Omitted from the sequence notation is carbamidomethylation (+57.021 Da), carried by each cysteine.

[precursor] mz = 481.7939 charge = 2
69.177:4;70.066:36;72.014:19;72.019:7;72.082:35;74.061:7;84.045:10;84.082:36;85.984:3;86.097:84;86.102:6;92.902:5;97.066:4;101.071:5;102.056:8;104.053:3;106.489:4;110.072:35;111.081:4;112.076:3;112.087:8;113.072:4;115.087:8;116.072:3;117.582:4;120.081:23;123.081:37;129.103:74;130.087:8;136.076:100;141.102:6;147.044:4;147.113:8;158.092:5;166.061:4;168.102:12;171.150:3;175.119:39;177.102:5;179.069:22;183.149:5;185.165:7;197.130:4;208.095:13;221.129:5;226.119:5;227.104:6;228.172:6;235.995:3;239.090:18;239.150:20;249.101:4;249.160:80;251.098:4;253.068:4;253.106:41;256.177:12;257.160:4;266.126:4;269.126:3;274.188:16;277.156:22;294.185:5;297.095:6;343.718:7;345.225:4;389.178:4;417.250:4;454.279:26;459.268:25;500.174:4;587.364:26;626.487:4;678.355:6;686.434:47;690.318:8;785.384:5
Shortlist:
#1 YIVKNVAR [95%]
Explained intensity: 45%; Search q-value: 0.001; Protein: Glutamine synthetase (glnA, A0A0K2G9R8); Residues: 239-246; Precursor neutral mass: 961.573 Da; Order not shown by the fragments: Y1-I2, V6-A7
Assigned peaks: 72.082 -> imm(V), 84.082 -> imm(K-17), 86.097 -> imm(L/I), 112.087 -> imm(R-17), 136.076 -> imm(Y), 158.092 -> y1-17, 175.119 -> y1, 228.172 -> int VK, 249.160 -> a2, 277.156 -> b2, 294.185 -> y5^2, 343.718 -> y6^2, 345.225 -> y3, 459.268 -> y4, 587.364 -> y5, 686.434 -> y6

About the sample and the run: Organism(s): Nitrospira moscoviensis. Conditions of this sample: strain: M-1; genome: NZ_CP011801.1; material: cells; medium: NOB mineral salts medium with nitrite; setting: membrane bioreactor, steady state; extract: membrane protein fraction (DDM solubilised). Peptides were generated by digestion with trypsin. The experiment used Q Exactive as its mass spectrometer.